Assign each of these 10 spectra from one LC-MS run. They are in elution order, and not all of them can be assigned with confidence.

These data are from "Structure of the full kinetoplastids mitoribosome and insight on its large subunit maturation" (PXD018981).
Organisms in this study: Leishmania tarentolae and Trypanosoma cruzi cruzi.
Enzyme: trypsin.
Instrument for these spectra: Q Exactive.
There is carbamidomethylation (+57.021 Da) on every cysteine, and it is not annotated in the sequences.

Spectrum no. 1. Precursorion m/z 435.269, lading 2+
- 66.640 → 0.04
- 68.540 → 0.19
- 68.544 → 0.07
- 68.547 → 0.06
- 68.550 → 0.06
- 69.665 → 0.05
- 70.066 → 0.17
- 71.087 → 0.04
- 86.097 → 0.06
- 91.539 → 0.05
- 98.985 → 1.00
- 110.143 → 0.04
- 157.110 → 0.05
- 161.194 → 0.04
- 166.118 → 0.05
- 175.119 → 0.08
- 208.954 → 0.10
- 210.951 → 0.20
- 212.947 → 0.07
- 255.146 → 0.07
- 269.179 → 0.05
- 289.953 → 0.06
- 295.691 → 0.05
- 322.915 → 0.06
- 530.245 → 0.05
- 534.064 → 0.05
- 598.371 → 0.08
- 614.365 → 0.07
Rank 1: RVQTLPR, probability 60% / anything else, probability 40%
Precursor neutral mass: 868.523 Da
Peaks accounted for: 70.07 = imm(P); 86.10 = imm(L/I); 175.12 = y1+; 255.15 = y2-NH3+; 598.37 = b5+; 614.37 = y5+

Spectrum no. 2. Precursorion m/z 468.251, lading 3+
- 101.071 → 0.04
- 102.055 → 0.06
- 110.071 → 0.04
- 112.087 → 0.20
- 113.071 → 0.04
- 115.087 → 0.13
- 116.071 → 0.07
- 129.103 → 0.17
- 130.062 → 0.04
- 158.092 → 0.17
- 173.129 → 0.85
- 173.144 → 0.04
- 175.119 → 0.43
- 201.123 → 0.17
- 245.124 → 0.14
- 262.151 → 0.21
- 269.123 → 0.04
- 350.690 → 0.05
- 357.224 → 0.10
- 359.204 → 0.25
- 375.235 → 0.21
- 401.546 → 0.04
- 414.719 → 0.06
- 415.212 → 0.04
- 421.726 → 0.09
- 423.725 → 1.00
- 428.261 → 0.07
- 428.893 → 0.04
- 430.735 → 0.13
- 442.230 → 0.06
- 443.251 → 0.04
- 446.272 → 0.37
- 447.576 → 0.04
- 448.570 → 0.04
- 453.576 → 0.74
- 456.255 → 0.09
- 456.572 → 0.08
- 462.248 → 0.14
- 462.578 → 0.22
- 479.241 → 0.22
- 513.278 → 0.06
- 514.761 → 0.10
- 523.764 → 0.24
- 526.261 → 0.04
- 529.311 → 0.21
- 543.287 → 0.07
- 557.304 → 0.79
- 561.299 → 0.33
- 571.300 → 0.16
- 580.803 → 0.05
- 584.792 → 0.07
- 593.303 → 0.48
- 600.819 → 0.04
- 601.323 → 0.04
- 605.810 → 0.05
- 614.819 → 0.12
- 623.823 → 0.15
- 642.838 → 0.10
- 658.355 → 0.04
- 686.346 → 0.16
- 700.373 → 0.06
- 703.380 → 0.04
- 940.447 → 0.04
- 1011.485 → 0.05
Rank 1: TVRAEERDALSR, probability 99%
Monoisotopic mass: 1401.7324 Da | Protein match: Mitochondrial RNA binding complex 1 subunit (LtaPh_3327400, A0A640KWS6) | Precursor neutral mass: 1401.731 Da
Peaks accounted for: 102.06 = imm(E); 112.09 = imm(R-NH3); 158.09 = y1-NH3+; 173.13 = a2+; 175.12 = y1+; 201.12 = b2+; 245.12 = y2-NH3+; 262.15 = y2+; 350.69 = y6-NH3++; 357.22 = b3+; 359.20 = y6++; 375.24 = y3+; 401.55 = y10+++; 414.72 = y7-H2O++; 415.21 = y7-NH3++; 421.73 = b7++; 423.73 = y7++; 428.26 = b4+; 446.27 = y4+; 456.26 = int. VRAE; 462.25 = parent-H2O+++; 462.58 = parent-NH3+++; 479.24 = b8++; 514.76 = b9++; 523.76 = y9++; 529.31 = a5+; 543.29 = y5-H2O+; 557.30 = b5+; 561.30 = y5+; 571.30 = b10++; 593.30 = y10-NH3++; 605.81 = b11-H2O++; 614.82 = b11++; 642.84 = y11-NH3++; 658.36 = a6+; 686.35 = b6+; 700.37 = y6-NH3+; 940.45 = b8-NH3+; 1011.49 = b9-NH3+

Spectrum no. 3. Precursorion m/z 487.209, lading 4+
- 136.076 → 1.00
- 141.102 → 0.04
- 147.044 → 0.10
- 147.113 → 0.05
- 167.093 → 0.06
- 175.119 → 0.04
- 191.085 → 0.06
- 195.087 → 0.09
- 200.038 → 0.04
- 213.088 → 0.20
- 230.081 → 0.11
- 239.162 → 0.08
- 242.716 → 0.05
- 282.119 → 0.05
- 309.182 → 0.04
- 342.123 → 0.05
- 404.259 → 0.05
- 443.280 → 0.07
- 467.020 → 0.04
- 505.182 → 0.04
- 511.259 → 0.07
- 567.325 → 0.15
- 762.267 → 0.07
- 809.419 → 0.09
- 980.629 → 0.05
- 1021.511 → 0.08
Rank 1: YM[+15.9949]GHSMSDPDNQYRTK, probability 50% / YMGHSM[+15.9949]SDPDNQYRTK, probability 35%
The fragments leave the site open.
Protein match: pyruvate dehydrogenase (acetyl-transferring) (LtaPh_1813400, A0A640KF87) | Precursor neutral mass: 1944.807 Da
Peaks accounted for (first sequence): 136.08 = imm(Y); 147.11 = y1+; 167.09 = int. GH-CO; 195.09 = int. GH; 213.09 = int. DP; 282.12 = int. GHS; 342.12 = int. M[+15.9949]GH; 404.26 = y3+; 505.18 = b4+; 511.26 = y8++; 567.33 = y4+; 809.42 = y6+; 1021.51 = y8+

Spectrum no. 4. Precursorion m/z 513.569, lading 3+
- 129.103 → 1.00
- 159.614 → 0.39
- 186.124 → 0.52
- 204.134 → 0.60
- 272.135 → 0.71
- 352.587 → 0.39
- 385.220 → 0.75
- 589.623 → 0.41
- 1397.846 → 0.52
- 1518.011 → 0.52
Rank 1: RDIPNEDNAM[+15.9949]YGK, probability 90%
Monoisotopic mass: 1537.6831 Da | Precursor neutral mass: 1537.685 Da
Peaks accounted for: 129.10 = y1-H2O+; 186.12 = y2-H2O+; 204.13 = y2+; 272.14 = b2+; 385.22 = b3+

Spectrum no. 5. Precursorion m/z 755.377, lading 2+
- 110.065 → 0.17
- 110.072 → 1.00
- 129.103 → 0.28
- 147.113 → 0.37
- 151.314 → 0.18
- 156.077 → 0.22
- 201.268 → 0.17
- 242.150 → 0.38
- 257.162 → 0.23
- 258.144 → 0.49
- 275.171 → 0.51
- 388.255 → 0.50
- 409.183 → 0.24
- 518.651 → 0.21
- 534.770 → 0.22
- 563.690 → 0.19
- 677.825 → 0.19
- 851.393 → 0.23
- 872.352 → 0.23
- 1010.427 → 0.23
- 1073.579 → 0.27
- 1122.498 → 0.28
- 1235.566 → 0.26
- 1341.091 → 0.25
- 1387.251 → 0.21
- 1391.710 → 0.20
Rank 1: SPDHGYSQHILQK, probability 90%
Monoisotopic mass: 1508.7372 Da | Protein match: Ribosomal protein L2, putative (LtaPh_0802700, A0A640KEJ0) | Precursor neutral mass: 1508.739 Da
Peaks accounted for: 110.07 = imm(H); 129.10 = y1-H2O+; 147.11 = y1+; 242.15 = int. LQ; 257.16 = y2-H2O+; 258.14 = y2-NH3+; 275.17 = y2+; 388.26 = y3+; 872.35 = b8+; 1073.58 = y9+; 1122.50 = b10+; 1235.57 = b11+

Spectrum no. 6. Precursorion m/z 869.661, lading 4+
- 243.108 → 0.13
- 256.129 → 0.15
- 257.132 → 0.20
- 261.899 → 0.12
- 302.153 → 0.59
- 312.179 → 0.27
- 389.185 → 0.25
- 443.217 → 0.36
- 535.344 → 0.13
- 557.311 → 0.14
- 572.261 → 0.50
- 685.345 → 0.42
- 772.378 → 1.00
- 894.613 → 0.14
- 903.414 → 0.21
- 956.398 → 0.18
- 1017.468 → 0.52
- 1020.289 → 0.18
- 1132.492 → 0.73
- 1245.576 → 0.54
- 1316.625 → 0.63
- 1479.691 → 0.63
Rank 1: AMVSSGGGGVTSEHKQQNQLYALDNMSIEMHR, probability 90%
Monoisotopic mass: 3474.6079 Da | Protein match: Mitochondrial ribosomal protein S18 (LtaPh_3623400, A0A640KWC9) | Precursor neutral mass: 3474.615 Da
Peaks accounted for: 243.11 = int. QN; 302.15 = b3+; 312.18 = y2+; 389.19 = b4+; 443.22 = y3+; 572.26 = y4+; 685.35 = y5+; 772.38 = y6+; 903.41 = y7+; 1017.47 = y8+; 1132.49 = y9+; 1245.58 = y10+; 1316.63 = y11+; 1479.69 = y12+

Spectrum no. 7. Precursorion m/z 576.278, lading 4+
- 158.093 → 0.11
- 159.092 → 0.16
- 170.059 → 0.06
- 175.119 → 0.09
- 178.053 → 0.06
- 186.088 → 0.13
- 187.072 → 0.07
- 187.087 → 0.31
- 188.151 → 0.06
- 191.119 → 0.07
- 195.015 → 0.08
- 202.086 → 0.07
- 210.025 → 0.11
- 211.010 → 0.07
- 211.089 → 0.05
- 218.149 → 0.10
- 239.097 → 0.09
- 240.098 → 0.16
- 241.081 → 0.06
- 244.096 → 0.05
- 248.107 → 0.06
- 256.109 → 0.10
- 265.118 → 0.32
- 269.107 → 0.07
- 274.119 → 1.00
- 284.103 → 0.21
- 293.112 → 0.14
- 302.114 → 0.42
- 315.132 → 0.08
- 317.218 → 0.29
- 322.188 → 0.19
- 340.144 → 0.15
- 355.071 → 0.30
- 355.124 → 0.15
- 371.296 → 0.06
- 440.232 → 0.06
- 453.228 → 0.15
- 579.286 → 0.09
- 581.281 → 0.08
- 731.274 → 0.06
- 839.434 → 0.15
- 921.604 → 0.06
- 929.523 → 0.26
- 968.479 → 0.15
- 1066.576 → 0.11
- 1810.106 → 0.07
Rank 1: DWYEQDANTLHPRPFDGLK, probability 60% / anything else, probability 40%
Precursor neutral mass: 2301.083 Da
Peaks accounted for: 159.09 = imm(W); 274.12 = a2+; 284.10 = b2-H2O+; 302.11 = b2+; 315.13 = int. QDA; 317.22 = y3+; 929.52 = y8+; 1066.58 = y9+

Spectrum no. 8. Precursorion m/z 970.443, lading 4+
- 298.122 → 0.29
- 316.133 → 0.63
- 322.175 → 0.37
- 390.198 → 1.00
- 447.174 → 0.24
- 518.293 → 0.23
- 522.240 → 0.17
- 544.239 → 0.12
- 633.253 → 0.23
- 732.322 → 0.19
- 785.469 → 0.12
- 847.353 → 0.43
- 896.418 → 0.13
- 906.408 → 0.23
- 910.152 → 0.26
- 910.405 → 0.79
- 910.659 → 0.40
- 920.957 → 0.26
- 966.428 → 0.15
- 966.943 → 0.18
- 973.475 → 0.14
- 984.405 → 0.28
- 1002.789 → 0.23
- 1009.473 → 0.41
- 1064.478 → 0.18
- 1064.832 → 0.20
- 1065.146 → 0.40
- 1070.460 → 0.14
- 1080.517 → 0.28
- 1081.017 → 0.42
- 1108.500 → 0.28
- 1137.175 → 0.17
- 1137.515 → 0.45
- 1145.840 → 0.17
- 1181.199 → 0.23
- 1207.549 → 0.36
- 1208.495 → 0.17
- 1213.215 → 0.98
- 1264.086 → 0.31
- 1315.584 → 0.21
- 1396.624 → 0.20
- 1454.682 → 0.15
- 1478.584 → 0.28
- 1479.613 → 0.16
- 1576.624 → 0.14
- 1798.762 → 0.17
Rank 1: QIPMSMWVDHQHNDFGDVTFNRVDLCSMKGEGK, probability 90%
Monoisotopic mass: 3877.7433 Da | Protein match: A-kinase anchor protein 7-like phosphoesterase domain-containing protein (LtaPh_3207000, A0A640KNW8) | Precursor neutral mass: 3877.743 Da
Peaks accounted for: 298.12 = int. PMS-H2O; 316.13 = int. PMS; 322.18 = b3-NH3+; 390.20 = y4+; 447.17 = int. PMSM; 518.29 = y5+; 633.25 = int. PMSMW; 732.32 = int. PMSMWV; 910.15 = y31++++; 910.41 = y31++++ 13C; 910.66 = y31++++ 13C2; 920.96 = y16++; 973.48 = b8+; 1009.47 = y9+; 1064.48 = y27+++; 1070.46 = b9-H2O+; 1080.52 = y19++; 1081.02 = y19++ 13C; 1137.18 = y29+++; 1137.52 = y29+++ 13C; 1207.55 = b10-H2O+; 1213.22 = y31+++

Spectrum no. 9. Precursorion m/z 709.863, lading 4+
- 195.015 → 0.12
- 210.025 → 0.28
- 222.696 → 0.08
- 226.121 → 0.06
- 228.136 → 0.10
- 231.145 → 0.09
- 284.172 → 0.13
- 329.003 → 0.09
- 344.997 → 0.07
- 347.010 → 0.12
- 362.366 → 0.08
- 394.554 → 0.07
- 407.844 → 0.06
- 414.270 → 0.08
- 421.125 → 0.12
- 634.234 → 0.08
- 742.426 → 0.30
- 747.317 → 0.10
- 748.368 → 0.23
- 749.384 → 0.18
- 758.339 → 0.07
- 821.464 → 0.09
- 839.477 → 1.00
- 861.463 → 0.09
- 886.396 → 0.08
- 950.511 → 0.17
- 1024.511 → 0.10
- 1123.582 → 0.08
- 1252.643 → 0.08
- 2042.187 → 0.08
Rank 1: AAACEMLYGGSRVQYLVQPPFTLHK, probability 60% / anything else, probability 40%
Precursor neutral mass: 2835.423 Da
Peaks accounted for: 226.12 = int. QP; 228.14 = int. VQ; 284.17 = y2+; 634.23 = b6+; 742.43 = y6+; 747.32 = b7+; 821.46 = y7-H2O+; 839.48 = y7+; 950.51 = y8-NH3+

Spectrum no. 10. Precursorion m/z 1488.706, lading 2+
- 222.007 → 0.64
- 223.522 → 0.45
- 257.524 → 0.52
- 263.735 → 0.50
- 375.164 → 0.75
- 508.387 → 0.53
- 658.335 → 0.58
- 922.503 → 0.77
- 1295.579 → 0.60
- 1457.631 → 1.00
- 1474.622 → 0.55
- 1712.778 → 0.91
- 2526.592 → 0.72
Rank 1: ESLTAPNYFQILAAYADESAYHYNPK, probability 60% / anything else, probability 40%
Precursor neutral mass: 2975.397 Da
Peaks accounted for: 375.16 = int. PNY; 658.34 = y5+; 1457.63 = y12+; 1712.78 = y15+